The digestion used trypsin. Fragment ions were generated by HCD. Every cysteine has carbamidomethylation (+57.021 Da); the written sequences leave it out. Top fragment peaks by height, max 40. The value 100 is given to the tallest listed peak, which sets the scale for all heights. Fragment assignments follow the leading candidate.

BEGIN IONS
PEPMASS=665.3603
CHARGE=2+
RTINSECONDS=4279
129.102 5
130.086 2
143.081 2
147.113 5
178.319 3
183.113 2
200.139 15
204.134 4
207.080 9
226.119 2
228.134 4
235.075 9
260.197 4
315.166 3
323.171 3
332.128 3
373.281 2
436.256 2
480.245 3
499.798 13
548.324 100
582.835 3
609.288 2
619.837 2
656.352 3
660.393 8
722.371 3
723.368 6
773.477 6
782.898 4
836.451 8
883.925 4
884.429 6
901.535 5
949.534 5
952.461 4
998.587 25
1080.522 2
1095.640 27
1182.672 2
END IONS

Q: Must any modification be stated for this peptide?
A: Yes, the peptide is modified: oxidation on M1.

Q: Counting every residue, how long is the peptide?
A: It has 12 residues.

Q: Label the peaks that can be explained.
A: y1 +K at 147.113, y2 +L at 260.197, y3 +I at 373.281, y6 +SAE at 660.393, y7 +I at 773.477, y8 +Q at 901.535, y9 +P at 998.587, y9(2+) at 499.798, y10 +P at 1095.640, y10(2+) at 548.324, y11 +S at 1182.672, b2 +M[Oxidation]S at 235.075, b3 +P at 332.128, y1-H2O at 129.102, y1-NH3 at 130.086, y11-H2O(2+) at 582.835, a2 at 207.080, prec-H2O(2+) at 656.352, internal-PQ at 226.119, internal-PPQ at 323.171, internal-PPQI at 436.256

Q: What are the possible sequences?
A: M[Oxidation]SPPQISAEILK (confidence 99%)

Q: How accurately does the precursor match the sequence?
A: Theoretical m/z = 665.3578, thus error = +3.8 ppm.

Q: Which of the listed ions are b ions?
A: b2 and b3.

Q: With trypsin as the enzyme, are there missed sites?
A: No missed cleavages.

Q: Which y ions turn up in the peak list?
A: y1, y2, y3, y6, y7, y8, y9, y10 and y11.